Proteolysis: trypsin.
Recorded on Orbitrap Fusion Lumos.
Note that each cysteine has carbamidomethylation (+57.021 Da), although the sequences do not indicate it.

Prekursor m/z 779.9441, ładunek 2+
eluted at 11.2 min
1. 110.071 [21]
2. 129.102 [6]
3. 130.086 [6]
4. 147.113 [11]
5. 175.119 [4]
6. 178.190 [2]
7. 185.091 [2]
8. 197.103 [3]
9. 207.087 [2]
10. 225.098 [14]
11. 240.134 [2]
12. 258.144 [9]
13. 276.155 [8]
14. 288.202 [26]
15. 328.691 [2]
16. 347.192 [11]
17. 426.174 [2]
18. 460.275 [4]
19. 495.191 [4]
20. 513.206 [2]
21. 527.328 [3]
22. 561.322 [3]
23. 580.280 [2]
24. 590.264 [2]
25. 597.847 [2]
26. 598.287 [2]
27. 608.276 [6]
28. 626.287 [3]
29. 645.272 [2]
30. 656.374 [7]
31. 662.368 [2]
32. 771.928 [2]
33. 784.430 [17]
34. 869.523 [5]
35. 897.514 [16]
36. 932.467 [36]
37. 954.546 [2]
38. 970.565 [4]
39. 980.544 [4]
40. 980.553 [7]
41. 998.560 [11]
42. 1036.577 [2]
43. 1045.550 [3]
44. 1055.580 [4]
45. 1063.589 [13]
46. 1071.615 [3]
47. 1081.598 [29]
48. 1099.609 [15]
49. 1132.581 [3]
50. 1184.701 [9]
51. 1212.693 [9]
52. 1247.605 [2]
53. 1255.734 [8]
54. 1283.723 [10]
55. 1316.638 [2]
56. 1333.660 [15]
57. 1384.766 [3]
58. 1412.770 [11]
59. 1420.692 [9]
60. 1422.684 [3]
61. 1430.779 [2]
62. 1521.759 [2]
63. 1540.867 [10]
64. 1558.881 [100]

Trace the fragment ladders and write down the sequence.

The precursor sits at m/z 779.9441 with charge 2+, so the neutral mass is 1557.874 Da.

y series (read from the C-terminus; start 19.018, water plus a proton):
y1 147.113: +128.095 = K
y2 276.155: +129.042 = E
y3 347.192: +71.037 = A
y4 460.275: +113.083 = L/I
y5 561.322: +101.047 = T
y6 662.368: +101.046 = T
Delta mass, final y ion to intact peptide (MH+): 896.51 = an unread stretch

Starting from a proton (1.007), the b series reads from the N-terminus:
b ion 527.328: +526.321 = an unread stretch
b ion 656.374: +129.046 = E
b ion 784.430: +128.056 = Q
b ion 897.514: +113.084 = L/I
b ion 998.560: +101.046 = T
b ion 1099.609: +101.049 = T
b ion 1212.693: +113.084 = L/I
b ion 1283.723: +71.030 = A
b ion 1412.770: +129.047 = E
From: last b ion; to: whole peptide (MH+ - H2O); difference: 128.10 = K

What the steps support is <526.321>EQLTTLAEK; they leave the rest open. Read L as L or I.

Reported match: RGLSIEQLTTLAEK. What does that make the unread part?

526.321: RGLSI, 526.323 by calculation
Its calculated mass is 1557.873 Da, and the precursor gives 1557.874.

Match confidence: 0.99
Annotation: y1-H2O at 129.102 | y1-NH3 at 130.086 | y1 at 147.113 | b2-NH3 at 197.103 | y2-H2O at 258.144 | y2 at 276.155 | y3 at 347.192 | y4 at 460.275 | b5 at 527.328 | y5 at 561.322 | b11-H2O++ at 597.847 | b6 at 656.374 | y6 at 662.368 | b7 at 784.430 | a8 at 869.523 | b8 at 897.514 | a9 at 970.565 | b9-H2O at 980.553 | b9 at 998.560 | a10 at 1071.615 | b10-H2O at 1081.598 | b10 at 1099.609 | a11 at 1184.701 | b11 at 1212.693 | a12 at 1255.734 | b12 at 1283.723 | y13-H2O at 1384.766 | b13 at 1412.770 | p at 1558.881